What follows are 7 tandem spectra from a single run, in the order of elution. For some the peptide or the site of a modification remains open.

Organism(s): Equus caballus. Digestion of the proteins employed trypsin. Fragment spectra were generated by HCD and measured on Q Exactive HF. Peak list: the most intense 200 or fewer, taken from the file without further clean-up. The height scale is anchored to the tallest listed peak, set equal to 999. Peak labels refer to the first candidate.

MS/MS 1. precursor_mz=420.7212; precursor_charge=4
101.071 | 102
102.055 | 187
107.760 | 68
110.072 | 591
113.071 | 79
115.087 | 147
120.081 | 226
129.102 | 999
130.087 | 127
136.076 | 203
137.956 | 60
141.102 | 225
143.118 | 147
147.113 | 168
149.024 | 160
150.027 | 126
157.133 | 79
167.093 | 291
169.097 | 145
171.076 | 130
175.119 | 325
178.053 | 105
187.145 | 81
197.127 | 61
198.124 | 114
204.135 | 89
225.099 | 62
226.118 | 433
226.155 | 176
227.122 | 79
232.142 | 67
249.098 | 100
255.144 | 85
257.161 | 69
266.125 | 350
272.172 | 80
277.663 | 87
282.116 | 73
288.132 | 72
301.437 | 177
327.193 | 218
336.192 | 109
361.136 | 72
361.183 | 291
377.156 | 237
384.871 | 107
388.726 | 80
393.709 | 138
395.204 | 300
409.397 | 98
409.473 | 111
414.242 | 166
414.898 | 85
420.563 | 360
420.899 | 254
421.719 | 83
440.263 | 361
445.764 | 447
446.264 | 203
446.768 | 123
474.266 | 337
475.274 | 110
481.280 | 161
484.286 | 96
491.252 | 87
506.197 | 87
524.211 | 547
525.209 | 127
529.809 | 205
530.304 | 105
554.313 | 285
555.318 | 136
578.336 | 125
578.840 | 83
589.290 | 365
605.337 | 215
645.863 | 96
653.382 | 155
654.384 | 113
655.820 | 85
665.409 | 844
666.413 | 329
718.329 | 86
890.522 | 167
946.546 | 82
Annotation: 175.12: y1; 272.17: y2; 440.26: y4; 665.41: y6; 890.52: y8; 445.76: y8(2+); 481.28: y9(2+); 529.81: y10(2+); 578.34: y11(2+); 266.13: b2; 524.21: b4; 255.14: y2-17; 388.73: y7-17(2+); 249.10: b2-17; 377.16: b3-18; 506.20: b4-18; 101.07: imm. Q; 102.06: imm. E; 110.07: imm. H; 446.26: y8(2+) iso1; 446.77: y8(2+) iso2; 525.21: b4 iso1; 578.84: y11(2+) iso1; 666.41: y6 iso1
Best candidate: HQEEPPAPQPKPAPR isolated at M+1 - 0.99

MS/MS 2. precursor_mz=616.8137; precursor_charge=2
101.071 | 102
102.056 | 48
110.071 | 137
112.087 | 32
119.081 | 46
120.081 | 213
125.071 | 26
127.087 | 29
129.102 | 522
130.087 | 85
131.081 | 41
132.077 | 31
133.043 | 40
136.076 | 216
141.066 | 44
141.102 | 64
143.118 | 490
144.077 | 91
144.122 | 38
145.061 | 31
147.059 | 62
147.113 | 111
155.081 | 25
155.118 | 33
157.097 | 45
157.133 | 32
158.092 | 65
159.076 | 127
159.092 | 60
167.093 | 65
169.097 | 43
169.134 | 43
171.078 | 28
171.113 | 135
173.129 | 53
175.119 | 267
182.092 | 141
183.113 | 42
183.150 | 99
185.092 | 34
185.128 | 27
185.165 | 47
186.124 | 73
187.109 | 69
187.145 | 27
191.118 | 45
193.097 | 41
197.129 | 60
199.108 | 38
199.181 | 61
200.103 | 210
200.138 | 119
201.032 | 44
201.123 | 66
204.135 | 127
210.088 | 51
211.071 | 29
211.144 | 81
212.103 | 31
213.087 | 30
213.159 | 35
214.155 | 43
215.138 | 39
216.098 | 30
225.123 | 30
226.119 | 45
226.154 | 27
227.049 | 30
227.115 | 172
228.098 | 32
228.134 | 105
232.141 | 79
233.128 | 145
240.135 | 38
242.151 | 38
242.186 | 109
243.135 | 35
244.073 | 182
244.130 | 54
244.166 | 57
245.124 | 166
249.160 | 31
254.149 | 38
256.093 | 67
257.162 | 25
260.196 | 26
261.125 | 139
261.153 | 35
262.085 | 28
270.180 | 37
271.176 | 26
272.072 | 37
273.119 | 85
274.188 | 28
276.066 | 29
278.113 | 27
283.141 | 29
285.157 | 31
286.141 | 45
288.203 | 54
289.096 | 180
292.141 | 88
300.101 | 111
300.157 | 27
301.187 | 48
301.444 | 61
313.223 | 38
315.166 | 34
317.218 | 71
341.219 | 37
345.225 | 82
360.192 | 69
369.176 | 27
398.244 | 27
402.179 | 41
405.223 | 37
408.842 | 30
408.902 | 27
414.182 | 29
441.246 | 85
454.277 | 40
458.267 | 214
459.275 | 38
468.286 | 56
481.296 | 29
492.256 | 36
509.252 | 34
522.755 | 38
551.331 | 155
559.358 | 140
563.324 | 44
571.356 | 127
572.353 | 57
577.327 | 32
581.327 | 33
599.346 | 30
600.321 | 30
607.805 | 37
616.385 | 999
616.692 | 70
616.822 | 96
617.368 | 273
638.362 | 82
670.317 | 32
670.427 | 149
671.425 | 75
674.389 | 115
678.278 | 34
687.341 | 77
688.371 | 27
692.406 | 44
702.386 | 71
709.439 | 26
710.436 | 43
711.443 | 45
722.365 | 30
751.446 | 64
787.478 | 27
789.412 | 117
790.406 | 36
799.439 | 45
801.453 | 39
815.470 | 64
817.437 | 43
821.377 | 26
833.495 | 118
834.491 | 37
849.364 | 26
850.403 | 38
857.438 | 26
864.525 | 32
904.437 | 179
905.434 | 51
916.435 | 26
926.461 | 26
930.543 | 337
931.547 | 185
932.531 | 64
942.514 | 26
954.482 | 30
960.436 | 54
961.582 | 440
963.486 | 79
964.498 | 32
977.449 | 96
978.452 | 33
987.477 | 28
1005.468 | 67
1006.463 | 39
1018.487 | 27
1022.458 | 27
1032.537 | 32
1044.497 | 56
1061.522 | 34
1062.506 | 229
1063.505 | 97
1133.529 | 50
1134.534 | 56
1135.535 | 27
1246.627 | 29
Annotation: -
Best candidate: unassigned

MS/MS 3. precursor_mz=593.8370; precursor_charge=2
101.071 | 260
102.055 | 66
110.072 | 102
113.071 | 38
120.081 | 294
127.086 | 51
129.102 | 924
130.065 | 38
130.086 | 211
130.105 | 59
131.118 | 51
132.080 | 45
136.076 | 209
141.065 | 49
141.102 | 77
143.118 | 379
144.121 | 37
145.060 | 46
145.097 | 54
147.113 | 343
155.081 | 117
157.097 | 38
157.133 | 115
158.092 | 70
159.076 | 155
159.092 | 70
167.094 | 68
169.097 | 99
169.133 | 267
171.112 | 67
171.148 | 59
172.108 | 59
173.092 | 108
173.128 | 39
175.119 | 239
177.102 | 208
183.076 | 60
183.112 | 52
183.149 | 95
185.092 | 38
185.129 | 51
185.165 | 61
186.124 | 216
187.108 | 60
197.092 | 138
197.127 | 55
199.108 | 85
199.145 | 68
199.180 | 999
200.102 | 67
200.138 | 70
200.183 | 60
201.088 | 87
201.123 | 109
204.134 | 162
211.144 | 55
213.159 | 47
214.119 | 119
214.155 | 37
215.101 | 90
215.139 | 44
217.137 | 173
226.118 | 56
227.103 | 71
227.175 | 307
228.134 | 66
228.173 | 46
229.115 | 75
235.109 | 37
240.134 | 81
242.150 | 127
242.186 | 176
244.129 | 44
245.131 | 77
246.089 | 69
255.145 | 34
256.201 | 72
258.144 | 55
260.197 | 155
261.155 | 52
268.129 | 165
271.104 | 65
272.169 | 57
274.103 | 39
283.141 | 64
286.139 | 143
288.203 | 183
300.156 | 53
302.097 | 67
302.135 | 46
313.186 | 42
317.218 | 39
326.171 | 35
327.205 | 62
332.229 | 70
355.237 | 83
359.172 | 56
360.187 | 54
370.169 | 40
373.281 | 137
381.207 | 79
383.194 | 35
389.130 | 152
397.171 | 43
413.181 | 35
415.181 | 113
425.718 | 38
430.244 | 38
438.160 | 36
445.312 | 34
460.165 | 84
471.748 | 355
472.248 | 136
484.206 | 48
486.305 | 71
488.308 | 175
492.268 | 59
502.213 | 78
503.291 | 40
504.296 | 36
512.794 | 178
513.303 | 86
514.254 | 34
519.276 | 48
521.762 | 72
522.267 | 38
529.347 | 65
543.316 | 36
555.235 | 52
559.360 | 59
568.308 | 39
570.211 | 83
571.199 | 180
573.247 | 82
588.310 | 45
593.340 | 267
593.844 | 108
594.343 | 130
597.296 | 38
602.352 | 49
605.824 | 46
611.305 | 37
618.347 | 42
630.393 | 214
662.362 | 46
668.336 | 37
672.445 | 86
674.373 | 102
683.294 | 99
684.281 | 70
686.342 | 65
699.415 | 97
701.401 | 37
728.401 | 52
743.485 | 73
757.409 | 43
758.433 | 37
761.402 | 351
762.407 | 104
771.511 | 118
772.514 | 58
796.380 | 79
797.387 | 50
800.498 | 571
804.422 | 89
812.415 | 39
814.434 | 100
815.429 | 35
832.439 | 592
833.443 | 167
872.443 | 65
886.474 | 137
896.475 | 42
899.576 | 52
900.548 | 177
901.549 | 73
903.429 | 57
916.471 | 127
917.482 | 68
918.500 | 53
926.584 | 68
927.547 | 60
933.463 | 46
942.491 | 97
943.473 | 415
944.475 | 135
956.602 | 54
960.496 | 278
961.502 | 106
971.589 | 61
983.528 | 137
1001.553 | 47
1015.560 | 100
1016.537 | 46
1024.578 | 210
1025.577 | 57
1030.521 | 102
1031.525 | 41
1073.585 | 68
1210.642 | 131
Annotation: 147.11: y1; 260.20: y2; 373.28: y3; 488.31: y4; 674.37: y5; 761.40: y6; 381.21: y6(2+); 832.44: y7; 960.50: y8; 1073.59: y9; 227.18: b2; 355.24: b3; 513.30: b5; 129.10: y1-18; 130.09: y1-17; 242.19: y2-18; 814.43: y7-18; 942.49: y8-18; 943.47: y8-17; 471.75: y8-18(2+); 796.38: b7-18; 199.18: a2; 313.19: internal-LQA; 389.13: internal-SE[Carbamidomethyl]D; 397.17: internal-E[Carbamidomethyl]DL-18; 415.18: internal-E[Carbamidomethyl]DL; 460.17: internal-ASE[Carbamidomethyl]D; 502.21: internal-SE[Carbamidomethyl]DL; 101.07: imm. Q; 130.11: y1-18 iso1; 200.18: a2 iso1; 472.25: y8-18(2+) iso1; 762.41: y6 iso1; 797.39: b7-18 iso1; 833.44: y7 iso1; 944.48: y8-17 iso1; 961.50: y8 iso1
Best candidate: LLQASE[Carbamidomethyl]DLLK - 0.70

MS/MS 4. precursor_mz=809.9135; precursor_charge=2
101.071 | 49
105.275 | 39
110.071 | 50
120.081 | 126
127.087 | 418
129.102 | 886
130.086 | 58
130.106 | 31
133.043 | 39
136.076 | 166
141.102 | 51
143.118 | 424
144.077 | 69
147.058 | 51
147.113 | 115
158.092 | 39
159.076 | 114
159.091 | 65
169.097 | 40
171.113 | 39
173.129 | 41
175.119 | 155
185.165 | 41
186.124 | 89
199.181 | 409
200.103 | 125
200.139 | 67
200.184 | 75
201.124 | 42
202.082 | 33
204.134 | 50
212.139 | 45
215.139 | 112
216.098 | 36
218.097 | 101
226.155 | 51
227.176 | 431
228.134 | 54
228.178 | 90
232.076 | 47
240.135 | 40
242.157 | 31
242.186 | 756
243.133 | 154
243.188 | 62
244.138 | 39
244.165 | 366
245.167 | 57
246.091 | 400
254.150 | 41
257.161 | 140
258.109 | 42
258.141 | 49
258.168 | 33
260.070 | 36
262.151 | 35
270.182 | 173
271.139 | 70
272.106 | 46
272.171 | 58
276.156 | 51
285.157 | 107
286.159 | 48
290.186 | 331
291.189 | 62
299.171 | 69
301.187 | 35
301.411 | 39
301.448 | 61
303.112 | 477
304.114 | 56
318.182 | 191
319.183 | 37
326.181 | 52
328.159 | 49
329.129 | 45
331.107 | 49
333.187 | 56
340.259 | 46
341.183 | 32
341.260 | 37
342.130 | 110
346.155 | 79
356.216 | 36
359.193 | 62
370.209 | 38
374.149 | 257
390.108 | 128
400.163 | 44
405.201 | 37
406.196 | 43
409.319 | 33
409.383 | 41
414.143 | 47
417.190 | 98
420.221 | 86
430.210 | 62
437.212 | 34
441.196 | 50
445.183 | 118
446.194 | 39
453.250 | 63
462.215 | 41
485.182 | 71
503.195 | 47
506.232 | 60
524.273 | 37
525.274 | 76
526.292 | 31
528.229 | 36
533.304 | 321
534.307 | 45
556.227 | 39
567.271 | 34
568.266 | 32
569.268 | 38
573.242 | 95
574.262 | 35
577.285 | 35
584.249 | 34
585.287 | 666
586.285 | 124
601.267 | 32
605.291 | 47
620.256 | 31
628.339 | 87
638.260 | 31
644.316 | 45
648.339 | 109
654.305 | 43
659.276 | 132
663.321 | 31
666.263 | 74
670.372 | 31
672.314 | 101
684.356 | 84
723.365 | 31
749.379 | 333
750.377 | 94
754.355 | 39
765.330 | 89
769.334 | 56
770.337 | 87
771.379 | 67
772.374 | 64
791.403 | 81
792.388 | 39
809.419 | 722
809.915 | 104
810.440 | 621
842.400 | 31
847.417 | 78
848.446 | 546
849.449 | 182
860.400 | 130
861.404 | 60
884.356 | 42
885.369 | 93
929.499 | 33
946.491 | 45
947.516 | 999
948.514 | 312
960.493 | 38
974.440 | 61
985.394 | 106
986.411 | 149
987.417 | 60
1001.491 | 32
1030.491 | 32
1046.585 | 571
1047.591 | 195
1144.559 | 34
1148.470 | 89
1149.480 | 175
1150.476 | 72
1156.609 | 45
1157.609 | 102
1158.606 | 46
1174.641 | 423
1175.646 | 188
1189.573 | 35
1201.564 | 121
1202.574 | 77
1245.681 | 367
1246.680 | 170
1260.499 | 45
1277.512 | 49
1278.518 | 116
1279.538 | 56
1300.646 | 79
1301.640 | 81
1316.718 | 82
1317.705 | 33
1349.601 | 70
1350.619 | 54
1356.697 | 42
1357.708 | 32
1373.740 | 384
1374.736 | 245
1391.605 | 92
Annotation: 175.12: y1; 262.15: y2; 333.19: y3; 420.22: y4; 533.30: y5; 749.38: y7; 848.45: y8; 947.52: y9; 1046.59: y10; 1174.64: y11; 1245.68: y12; 1316.72: y13; 1373.74: y14; 246.09: b2; 303.11: b3; 374.15: b4; 445.18: b5; 573.24: b6; 672.31: b7; 771.38: b8; 158.09: y1-17; 244.14: y2-18; 929.50: y9-18; 1157.61: y11-17; 654.31: b7-18; 754.36: b8-17; 218.10: a2; 346.16: a4; 417.19: a5; 644.32: a7; 809.92: p(2+); 200.10: internal-GAA; 271.14: internal-AAQ; 299.17: internal-AQV; 328.16: internal-GAAQ; 359.19: internal-LSAS; 370.21: internal-AAQV; 101.07: imm. Q; 304.11: b3 iso1; 534.31: y5 iso1; 750.38: y7 iso1; 849.45: y8 iso1; 948.51: y9 iso1; 1047.59: y10 iso1; 1158.61: y11-17 iso1; 1175.65: y11 iso1; 1246.68: y12 iso1; 1374.74: y14 iso1
Best candidate: [Carbamyl]-AMGAAQVVVTDLSASR - 0.85

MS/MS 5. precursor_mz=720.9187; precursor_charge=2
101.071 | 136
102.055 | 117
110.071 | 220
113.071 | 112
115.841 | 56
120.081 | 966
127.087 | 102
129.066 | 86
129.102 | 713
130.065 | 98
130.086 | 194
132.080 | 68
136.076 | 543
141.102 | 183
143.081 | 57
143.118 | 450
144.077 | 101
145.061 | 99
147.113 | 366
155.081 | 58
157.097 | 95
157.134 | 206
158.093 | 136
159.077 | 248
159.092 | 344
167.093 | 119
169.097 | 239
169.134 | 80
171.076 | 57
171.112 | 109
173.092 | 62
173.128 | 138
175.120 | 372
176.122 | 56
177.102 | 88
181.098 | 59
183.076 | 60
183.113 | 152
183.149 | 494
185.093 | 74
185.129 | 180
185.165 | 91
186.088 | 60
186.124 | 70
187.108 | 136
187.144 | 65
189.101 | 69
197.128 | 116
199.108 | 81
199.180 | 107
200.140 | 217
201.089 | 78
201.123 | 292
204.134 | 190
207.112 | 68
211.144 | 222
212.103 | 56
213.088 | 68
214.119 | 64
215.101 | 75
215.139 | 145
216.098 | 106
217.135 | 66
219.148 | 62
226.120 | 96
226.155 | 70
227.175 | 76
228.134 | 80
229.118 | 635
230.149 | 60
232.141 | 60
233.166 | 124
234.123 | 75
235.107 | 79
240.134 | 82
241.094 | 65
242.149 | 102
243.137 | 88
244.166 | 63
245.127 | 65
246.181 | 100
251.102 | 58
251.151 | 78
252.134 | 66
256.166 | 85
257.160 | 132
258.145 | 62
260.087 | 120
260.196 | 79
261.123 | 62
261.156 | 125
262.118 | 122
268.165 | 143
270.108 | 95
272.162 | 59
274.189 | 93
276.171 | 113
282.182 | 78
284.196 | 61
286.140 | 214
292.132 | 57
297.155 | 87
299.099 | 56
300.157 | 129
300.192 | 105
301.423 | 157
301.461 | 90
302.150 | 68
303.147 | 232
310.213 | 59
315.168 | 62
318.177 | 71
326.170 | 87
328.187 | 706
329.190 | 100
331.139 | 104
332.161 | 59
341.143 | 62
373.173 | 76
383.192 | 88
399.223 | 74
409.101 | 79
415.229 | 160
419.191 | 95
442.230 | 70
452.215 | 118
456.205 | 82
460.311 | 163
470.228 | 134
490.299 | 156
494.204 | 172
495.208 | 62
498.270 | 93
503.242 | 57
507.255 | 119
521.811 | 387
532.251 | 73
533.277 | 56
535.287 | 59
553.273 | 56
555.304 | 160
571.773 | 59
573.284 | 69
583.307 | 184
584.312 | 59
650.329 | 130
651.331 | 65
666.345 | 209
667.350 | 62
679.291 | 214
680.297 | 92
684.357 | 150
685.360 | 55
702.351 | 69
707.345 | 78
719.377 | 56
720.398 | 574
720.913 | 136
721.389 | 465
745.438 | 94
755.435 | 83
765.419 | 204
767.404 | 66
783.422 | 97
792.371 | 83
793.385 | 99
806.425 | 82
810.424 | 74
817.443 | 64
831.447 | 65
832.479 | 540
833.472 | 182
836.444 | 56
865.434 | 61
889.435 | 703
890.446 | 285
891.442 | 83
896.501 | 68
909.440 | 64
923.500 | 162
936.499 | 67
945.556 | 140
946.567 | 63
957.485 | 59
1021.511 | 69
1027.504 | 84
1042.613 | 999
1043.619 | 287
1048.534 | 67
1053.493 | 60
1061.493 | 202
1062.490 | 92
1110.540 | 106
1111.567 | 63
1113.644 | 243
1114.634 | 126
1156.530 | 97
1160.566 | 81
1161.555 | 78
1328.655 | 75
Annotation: 147.11: y1; 260.20: y2; 460.31: y4; 745.44: y6; 832.48: y7; 945.56: y8; 1042.61: y9; 521.81: y9(2+); 1113.64: y10; 229.12: b2; 328.19: b3; 399.22: b4; 129.10: y1-18; 130.09: y1-17; 201.12: a2; 300.19: a3; 720.91: p(2+); 268.17: internal-VAP; 282.18: internal-API; 286.14: internal-DVA; 373.17: internal-ISD[Carbamidomethyl]; 383.19: internal-DVAP; 583.31: internal-PISD[Carbamidomethyl]I; 684.36: internal-PISD[Carbamidomethyl]IT; 329.19: b3 iso1; 584.31: internal-PISD[Carbamidomethyl]I iso1; 685.36: internal-PISD[Carbamidomethyl]IT iso1; 946.57: y8 iso1; 1043.62: y9 iso1
Best candidate: LDVAPISD[Carbamidomethyl]ITVIK - 0.70

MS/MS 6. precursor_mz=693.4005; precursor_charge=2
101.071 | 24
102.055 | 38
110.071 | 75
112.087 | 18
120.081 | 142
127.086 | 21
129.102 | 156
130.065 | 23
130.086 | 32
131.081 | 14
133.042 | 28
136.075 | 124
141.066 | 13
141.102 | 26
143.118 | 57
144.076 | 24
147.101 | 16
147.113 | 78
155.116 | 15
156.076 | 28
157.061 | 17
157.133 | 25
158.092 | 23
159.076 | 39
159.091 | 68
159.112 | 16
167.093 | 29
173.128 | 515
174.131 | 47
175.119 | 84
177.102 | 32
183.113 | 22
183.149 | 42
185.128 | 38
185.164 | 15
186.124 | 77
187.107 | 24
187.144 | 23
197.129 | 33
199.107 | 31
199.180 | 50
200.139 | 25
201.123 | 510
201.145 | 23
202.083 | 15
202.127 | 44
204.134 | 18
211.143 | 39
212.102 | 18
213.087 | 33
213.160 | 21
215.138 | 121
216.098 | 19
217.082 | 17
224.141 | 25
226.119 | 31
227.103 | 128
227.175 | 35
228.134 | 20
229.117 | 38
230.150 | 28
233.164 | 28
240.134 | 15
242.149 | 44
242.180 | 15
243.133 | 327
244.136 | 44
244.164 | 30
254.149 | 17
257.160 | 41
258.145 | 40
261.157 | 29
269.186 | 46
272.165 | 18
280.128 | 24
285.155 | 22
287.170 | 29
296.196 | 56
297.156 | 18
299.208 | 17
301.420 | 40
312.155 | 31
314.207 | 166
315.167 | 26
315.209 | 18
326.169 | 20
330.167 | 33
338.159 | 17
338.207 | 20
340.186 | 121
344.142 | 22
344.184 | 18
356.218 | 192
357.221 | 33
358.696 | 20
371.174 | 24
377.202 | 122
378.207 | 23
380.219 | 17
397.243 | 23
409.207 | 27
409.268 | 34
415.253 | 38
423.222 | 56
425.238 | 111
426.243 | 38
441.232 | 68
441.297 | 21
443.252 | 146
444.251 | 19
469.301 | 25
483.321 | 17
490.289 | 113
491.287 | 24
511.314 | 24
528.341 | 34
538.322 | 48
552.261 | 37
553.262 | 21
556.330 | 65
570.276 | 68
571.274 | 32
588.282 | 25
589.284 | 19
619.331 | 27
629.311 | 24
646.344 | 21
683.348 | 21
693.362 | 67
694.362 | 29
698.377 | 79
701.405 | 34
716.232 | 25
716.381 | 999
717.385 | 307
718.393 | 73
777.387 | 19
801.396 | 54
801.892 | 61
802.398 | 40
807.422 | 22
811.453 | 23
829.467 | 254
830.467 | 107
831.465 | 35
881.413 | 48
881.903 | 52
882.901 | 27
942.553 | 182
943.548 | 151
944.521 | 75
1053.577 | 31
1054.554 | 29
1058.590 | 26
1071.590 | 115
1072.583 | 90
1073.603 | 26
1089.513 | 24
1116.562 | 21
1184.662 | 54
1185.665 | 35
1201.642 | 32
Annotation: 147.11: y1; 377.20: y3; 490.29: y4; 619.33: y5; 716.38: y6; 358.70: y6(2+); 829.47: y7; 942.55: y8; 1071.59: y9; 201.12: b2; 314.21: b3; 443.25: b4; 556.33: b5; 129.10: y1-18; 130.09: y1-17; 258.15: y2-18; 698.38: y6-18; 811.45: y7-18; 1053.58: y9-18; 183.11: b2-18; 296.20: b3-18; 425.24: b4-18; 538.32: b5-18; 173.13: a2; 415.25: a4; 528.34: a5; 183.15: internal-IP-28; 187.14: internal-LT-28; 197.13: internal-LT-18; 199.11: internal-PE-28; 199.18: internal-LL-28; 211.14: internal-IP; 215.14: internal-LT; 227.10: internal-PE; 227.18: internal-LL; 243.13: internal-LE; 326.17: internal-ELT-18; 338.21: internal-LLE-18; 340.19: internal-IPE; 344.18: internal-ELT; 356.22: internal-LLE; 441.23: internal-PELT; 469.30: internal-LLEL; 570.28: internal-PELTE; 102.06: imm. E; 174.13: a2 iso1; 202.13: b2 iso1; 244.14: internal-LE iso1; 315.21: b3 iso1; 357.22: internal-LLE iso1; 378.21: y3 iso1; 426.24: b4-18 iso1; 444.25: b4 iso1; 717.39: y6 iso1; 718.39: y6 iso2; 830.47: y7 iso1; 831.47: y7 iso2; 943.55: y8 iso1
Best candidate: SLLELIPELTEK isolated at M+1 - 0.99

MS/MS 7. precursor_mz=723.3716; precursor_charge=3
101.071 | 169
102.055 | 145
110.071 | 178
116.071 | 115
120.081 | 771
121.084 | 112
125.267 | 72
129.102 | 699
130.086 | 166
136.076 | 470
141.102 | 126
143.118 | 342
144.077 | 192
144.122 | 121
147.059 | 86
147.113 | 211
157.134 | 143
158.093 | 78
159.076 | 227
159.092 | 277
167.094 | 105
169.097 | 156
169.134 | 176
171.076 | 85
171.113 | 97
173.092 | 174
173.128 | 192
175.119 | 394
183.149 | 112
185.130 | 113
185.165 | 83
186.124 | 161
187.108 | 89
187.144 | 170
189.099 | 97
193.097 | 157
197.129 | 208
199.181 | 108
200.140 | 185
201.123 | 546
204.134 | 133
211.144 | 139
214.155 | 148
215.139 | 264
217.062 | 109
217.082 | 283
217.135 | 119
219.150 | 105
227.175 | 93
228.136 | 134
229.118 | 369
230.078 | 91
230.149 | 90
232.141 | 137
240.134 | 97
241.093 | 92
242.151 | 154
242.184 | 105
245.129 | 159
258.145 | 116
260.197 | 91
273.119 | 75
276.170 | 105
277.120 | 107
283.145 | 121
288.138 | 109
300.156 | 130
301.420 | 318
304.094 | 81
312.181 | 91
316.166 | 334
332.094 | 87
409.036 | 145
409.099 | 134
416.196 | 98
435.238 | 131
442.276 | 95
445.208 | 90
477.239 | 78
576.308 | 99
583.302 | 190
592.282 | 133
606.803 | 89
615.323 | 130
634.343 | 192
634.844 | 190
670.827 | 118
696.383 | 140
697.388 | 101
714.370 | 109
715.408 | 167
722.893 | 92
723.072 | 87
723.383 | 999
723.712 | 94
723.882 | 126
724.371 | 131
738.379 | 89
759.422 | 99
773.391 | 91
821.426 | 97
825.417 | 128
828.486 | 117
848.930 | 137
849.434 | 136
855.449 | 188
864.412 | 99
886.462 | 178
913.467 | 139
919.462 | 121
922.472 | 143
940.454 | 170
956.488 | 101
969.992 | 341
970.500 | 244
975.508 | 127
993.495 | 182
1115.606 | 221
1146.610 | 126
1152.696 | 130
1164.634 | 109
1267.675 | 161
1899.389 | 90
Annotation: 175.12: y1; 583.30: y4; 696.38: y5; 825.42: y6; 940.45: y7; 670.83: y11(2+); 848.93: y14(2+); 913.47: y15(2+); 969.99: y16(2+); 229.12: b2; 714.37: b6; 956.49: b8; 158.09: y1-17; 201.12: a2; 300.16: internal-LEG; 102.06: imm. E; 120.08: imm. F; 121.08: imm. F iso1; 697.39: y5 iso1; 849.43: y14(2+) iso1; 970.50: y16(2+) iso1
Best candidate: VELESRLEGLTDEINFFR isolated at M+1 - 0.99